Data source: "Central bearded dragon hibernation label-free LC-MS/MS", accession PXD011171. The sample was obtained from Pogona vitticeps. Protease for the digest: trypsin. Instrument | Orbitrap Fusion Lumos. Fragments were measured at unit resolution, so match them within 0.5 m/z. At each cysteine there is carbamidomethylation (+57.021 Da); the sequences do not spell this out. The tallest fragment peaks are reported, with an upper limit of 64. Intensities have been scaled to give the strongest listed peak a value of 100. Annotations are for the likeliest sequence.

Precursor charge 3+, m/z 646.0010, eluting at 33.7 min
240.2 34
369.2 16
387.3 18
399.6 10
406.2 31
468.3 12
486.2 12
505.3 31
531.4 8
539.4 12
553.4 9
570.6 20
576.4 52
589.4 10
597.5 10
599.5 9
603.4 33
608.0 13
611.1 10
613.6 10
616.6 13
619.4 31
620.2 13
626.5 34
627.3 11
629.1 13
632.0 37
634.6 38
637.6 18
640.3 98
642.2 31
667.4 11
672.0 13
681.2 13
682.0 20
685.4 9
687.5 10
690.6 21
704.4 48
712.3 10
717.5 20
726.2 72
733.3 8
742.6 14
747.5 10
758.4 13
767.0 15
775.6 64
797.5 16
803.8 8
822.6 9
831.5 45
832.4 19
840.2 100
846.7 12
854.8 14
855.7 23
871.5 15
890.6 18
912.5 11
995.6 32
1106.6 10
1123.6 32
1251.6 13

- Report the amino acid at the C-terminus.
  R, that is, arginine.

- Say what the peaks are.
  b(2)-H2O 240.2
b(3)-H2O or b(9)+++ 369.2
b(3) 387.3
y(4) 406.2
b(4)-H2O 468.3
b(4) 486.2
y(5) 505.3
b(5)-H2O 539.4
y(6) 576.4
y(16)+++ 603.4
b(10)-H2O++ 608.0
y(11)++ 626.5
precursor-H2O+++ 640.3
b(6)-H2O 667.4
b(11)-H2O++ 672.0
b(11)++ 681.2
b(6) 685.4
y(12)++ 690.6
y(7) 704.4
y(13)++ 726.2
y(14)++ 775.6
y(15)++ 840.2
y(9) 995.6
y(10)-NH3 1106.6
y(10) 1123.6
y(11) 1251.6

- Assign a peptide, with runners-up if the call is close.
  EKEVAQKQYQQAVSSGR (0.99)

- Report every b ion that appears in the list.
  b3, b4, b6 and b11.